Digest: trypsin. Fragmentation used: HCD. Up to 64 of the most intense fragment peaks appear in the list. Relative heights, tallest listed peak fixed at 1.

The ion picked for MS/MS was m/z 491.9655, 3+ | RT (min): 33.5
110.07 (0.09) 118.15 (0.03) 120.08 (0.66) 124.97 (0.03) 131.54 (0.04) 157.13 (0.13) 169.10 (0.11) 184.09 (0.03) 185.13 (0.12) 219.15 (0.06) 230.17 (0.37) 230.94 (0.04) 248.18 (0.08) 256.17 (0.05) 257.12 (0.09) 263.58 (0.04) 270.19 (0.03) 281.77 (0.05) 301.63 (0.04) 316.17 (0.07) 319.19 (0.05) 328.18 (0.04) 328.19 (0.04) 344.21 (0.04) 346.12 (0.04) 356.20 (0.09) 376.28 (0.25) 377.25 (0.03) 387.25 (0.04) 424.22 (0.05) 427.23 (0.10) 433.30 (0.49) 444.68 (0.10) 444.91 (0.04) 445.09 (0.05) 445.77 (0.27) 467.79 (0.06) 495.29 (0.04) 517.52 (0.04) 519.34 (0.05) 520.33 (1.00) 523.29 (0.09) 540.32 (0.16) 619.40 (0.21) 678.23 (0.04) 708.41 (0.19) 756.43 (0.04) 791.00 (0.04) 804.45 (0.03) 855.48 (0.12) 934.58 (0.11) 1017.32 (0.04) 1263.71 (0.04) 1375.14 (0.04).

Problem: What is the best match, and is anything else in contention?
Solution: IAAANVPAFVSGK[+229.1629]
Certainty: confident, 99%

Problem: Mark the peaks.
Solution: 120.08 = imm(F) | 157.13 = a2 | 169.10 = int. PA | 185.13 = b2 | 230.17 = intact tag | 256.17 = b3 | 257.12 = int. AAN | 316.17 = int. PAF | 376.28 = y1 | 424.22 = b5-NH3 | 433.30 = y2 | 467.79 = y7 2+ | 520.33 = y3 | 523.29 = b6-NH3 | 540.32 = b6 | 619.40 = y4 | 708.41 = b8 | 855.48 = b9